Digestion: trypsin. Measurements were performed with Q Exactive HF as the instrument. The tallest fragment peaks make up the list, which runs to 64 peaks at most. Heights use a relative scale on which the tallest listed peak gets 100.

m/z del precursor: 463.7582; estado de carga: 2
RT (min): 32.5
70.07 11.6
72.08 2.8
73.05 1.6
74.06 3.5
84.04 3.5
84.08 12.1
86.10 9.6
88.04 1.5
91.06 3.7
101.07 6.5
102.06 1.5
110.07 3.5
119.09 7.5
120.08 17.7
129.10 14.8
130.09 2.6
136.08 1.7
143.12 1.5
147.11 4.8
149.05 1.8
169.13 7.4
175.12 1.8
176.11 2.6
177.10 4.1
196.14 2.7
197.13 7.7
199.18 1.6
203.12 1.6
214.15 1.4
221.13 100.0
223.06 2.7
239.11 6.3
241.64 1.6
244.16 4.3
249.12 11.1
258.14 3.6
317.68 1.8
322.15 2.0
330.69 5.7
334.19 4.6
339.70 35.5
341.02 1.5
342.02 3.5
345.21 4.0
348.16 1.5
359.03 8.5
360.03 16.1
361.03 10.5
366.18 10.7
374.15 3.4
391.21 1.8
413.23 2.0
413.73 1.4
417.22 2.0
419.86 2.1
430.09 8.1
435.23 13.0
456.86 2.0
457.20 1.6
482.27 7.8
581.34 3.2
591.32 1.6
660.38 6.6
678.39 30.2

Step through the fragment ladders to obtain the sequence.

From precursor m/z 463.7582 and charge 2+, the neutral mass comes to 925.502 Da.

Reading from the C-terminal end, the y series starts at water plus a proton (19.018):
y1 147.11: +128.09 = K
y2 244.16: +97.05 = P
y3 345.21: +101.05 = T
y4 482.27: +137.06 = H
y5 581.34: +99.07 = V
y6 678.39: +97.05 = P
Delta (MH+ - last y): 248.12 = a gap consistent with F + T

These steps get as far as <gap 248.12>PVHTPK, leaving the gaps open.

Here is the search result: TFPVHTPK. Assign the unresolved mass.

- TF: calculated 248.116, observed 248.12
The peptide's calculated mass is 925.502 Da.

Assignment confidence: 99%
Peak identities: 70.07 Imm-P, 72.08 Imm-V, 74.06 a1, 84.08 Imm-K-17, 110.07 Imm-H, 120.08 Imm-F, 129.10 y1-18, 130.09 y1-17, 147.11 y1, 169.13 int PV-28, 197.13 int PV, 221.13 a2, 239.11 int HT, 241.64 y4^2, 244.16 y2, 249.12 b2, 330.69 y6-18^2, 334.19 int PVH, 339.70 y6^2, 345.21 y3, 413.23 y7^2, 435.23 int PVHT, 482.27 y4, 581.34 y5, 660.38 y6-18, 678.39 y6